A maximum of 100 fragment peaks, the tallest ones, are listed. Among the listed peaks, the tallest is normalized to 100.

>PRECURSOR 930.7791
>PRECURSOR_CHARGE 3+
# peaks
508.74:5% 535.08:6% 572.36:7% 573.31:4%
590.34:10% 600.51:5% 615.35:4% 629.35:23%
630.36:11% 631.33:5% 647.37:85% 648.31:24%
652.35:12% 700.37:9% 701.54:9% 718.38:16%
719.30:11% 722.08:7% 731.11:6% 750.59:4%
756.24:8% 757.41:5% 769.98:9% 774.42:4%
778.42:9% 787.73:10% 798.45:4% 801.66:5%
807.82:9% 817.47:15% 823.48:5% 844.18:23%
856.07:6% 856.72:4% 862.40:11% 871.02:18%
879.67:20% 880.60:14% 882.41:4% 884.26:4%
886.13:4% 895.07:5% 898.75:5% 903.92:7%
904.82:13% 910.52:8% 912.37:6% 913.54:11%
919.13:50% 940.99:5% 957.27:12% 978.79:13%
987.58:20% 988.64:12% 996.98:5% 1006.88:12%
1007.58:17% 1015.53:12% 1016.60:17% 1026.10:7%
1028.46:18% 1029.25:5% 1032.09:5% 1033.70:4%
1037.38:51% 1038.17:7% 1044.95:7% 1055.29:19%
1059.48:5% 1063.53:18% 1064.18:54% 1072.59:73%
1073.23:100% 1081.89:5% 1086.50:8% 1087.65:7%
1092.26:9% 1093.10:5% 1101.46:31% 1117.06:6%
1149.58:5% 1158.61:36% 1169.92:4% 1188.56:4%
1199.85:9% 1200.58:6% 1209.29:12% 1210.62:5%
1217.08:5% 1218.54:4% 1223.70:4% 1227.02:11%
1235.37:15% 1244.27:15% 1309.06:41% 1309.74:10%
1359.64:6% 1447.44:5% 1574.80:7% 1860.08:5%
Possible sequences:
  TM[Oxidation]QTTVHDNDTVTIIATDVAGNTAER: 0.98
Modifications: oxidation on M2 | Calculated monoisotopic mass: 2789.3138 Da | Mass error: +0.6 ppm | Matched intensity: 46% | Bonds covered: 11 of 25 | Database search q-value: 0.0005 | Residues whose order the peaks leave open: T1-V12, T17-D18, N22-A24
Peak annotations:
m/z 572.36: y5-H2O
m/z 590.34: y5
m/z 629.35: y6-H2O
m/z 630.36: y6-H2O M+1
m/z 647.37: y6
m/z 648.31: y6 M+1
m/z 700.37: y7-H2O
m/z 718.38: y7
m/z 731.11: b13 2+
m/z 778.42: b14-H2O 2+
m/z 787.73: b14 2+
m/z 798.45: b7-NH3
m/z 817.47: y8
m/z 844.18: b15 2+
m/z 879.67: b16 2+
m/z 912.37: b8-H2O
m/z 913.54: b8-NH3
m/z 987.58: b18 2+
m/z 1015.53: y10-H2O
m/z 1016.60: y10-NH3 or a9
m/z 1033.70: y10
m/z 1037.38: b19 2+
m/z 1063.53: b20-H2O 2+
m/z 1072.59: b20 2+
m/z 1086.50: y11-H2O
m/z 1092.26: b21-H2O 2+
m/z 1101.46: b21 2+
m/z 1235.37: b24-H2O 2+
m/z 1244.27: b24 2+
m/z 1309.06: b25 2+
m/z 1359.64: b12

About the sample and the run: The study covers Bathymodiolus thermophilus and Bathymodiolus azoricus. Experimental condition: material: gill tissue. The proteins underwent trypsin digestion. Low-resolution MS/MS; allow 0.5 m/z on fragment masses.